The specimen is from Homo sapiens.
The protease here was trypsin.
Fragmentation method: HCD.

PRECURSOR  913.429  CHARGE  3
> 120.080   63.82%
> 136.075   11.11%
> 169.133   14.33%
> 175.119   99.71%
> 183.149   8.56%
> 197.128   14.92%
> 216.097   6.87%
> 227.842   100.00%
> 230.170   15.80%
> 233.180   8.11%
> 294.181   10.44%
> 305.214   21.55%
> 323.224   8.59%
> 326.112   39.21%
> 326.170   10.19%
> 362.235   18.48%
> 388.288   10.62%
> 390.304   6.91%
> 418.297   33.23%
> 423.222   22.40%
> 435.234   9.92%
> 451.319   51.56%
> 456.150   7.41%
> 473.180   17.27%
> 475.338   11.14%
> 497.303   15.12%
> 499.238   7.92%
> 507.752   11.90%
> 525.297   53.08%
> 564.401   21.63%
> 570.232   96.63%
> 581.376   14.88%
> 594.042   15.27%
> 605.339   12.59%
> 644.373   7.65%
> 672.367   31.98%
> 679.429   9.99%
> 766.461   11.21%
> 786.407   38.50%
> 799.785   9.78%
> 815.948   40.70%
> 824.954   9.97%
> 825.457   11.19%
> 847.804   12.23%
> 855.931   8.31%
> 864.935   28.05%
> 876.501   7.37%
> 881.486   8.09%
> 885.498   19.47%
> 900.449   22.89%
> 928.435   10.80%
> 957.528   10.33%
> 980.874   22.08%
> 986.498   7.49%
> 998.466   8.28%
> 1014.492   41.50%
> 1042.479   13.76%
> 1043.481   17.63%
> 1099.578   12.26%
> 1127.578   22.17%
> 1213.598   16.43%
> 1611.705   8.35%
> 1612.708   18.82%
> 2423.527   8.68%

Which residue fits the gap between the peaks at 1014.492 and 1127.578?
A gap of 113.086 fits leucine or isoleucine (L/I), residue mass 113.084.

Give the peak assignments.
175.119 is y(1) +R; 326.112 is y(2) +C[Trioxidation]; 473.180 is y(3) +F; 570.232 is y(4) +P; 1611.705 is y(13); 362.235 is b(1) +[TMTpro]-G; 525.297 is b(2) +Y; 672.367 is b(3) +F; 786.407 is b(4) +N; 900.449 is b(5) +N; 1014.492 is b(6) +N; 1127.578 is b(7) +I; 456.150 is y(3)-NH3; 497.303 is a(2); 644.373 is a(3); 986.498 is a(6); 1099.578 is a(7); 169.133 is internal-PV-CO; 197.128 is internal-PV; 294.181 is internal-PPV; 326.170 is internal-PVE; 423.222 is internal-PPVE; 120.080 is imm(F); 136.075 is imm(Y); 305.214 is cleaved tag

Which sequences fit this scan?
[TMTpro]-GYFNNNIPPVEFTQENPFC[Trioxidation]R
Estimated confidence: 0.90
Other possibilities: n/a

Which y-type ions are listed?
y1, y2, y3, y4 and y13.

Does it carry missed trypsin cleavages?
Missed cleavages: none.

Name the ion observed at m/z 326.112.
m/z 326.112 is labelled y(2), which refers to the last 2 residues (CR), charge 1+.